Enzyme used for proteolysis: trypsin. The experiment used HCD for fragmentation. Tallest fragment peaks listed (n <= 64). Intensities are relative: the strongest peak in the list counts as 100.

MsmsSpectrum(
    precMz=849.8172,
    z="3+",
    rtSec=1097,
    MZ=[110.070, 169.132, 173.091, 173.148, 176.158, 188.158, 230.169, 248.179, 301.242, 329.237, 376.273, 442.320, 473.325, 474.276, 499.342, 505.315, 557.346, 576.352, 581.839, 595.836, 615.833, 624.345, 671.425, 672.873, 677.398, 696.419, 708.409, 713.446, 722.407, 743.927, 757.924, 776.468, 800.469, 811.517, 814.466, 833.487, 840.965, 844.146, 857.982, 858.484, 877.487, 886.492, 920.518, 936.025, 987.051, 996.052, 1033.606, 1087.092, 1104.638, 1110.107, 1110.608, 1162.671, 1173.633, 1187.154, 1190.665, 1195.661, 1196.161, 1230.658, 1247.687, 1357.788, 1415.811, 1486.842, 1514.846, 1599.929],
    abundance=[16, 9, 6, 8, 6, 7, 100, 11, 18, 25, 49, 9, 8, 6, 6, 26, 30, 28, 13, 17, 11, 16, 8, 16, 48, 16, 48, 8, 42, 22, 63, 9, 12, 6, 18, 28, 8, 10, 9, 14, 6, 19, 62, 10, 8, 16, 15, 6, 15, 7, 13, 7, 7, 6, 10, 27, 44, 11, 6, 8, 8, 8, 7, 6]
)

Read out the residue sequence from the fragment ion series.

The precursor ion (m/z 849.8172, charge 3+) has a neutral mass of 2546.430 Da.

y ladder as read from the C-terminus, with water plus a proton (19.018) as the base:
y1 376.273: +357.255 = K(+229.16)
y2 505.315: +129.042 = E
y3 576.352: +71.037 = A
y4 677.398: +101.046 = T
y5 776.468: +99.070 = V
y6 833.487: +57.019 = G
y7 920.518: +87.031 = S
y8 1033.606: +113.088 = L/I
y9 1104.638: +71.032 = A
y 1357.788: +253.150 = a gap that may be P + R (this step gives no order)
Intact peptide (MH+) less the final y ion: 1189.65 = a gap that this step does not resolve

We read the b series from the N-terminus, starting from a proton (1.007):
b1 329.237: +328.230 = V with the terminal +229.16
b2 442.320: +113.083 = L/I
b3 557.346: +115.026 = D
b4 713.446: +156.100 = R
b 1190.665: +477.219 = a gap that this step does not resolve
b 1247.687: +57.022 = G
b 1514.846: +267.159 = a gap that this step does not resolve

From b 1247.687, y 1104.638 and the neutral mass: 196.12 = a gap that may be P + V (this step gives no order)

So far the sequence reads [TMT6plex]-VLDR<gap 477.219>G<gap 196.12>ALSGVTAEK[TMT6plex], with masses in place of the unread parts. Any L could be I.

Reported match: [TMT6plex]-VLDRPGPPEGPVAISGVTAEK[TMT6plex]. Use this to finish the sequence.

477.219 Da is PGPPE, whose residues add up to 477.222.
196.12 Da is PV, whose residues add up to 196.121.
Total: 2546.447 Da calculated, 2546.430 Da from the precursor.

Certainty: 99%
Ions assigned:
  376.273 y1
  505.315 y2
  576.352 y3
  677.398 y4
  776.468 y5
  833.487 y6
  920.518 y7
  1033.606 y8
  1104.638 y9
  1357.788 y12
  840.965 y15^2+
  996.052 y18^2+
  1110.107 y20^2+
  329.237 b1
  442.320 b2
  557.346 b3
  713.446 b4
  1190.665 b9
  595.836 b9^2+
  1247.687 b10
  624.345 b10^2+
  672.873 b11^2+
  722.407 b12^2+
  1514.846 b13
  757.924 b13^2+
  814.466 b14^2+
  857.982 b15^2+
  886.492 b16^2+
  936.025 b17^2+
  987.051 y18-H2O^2+
  696.419 b4-NH3
  474.276 b7-NH3^2+
  1173.633 b9-NH3
  1230.658 b10-NH3
  615.833 b10-NH3^2+
  877.487 b16-H2O^2+
  301.242 a1
  1162.671 a9
  1486.842 a13
  844.146 precursor-NH3^3+
  173.091 int. TA
  230.169 tag ion
  858.484 b15^2+ iso1
  1110.608 y20^2+ iso1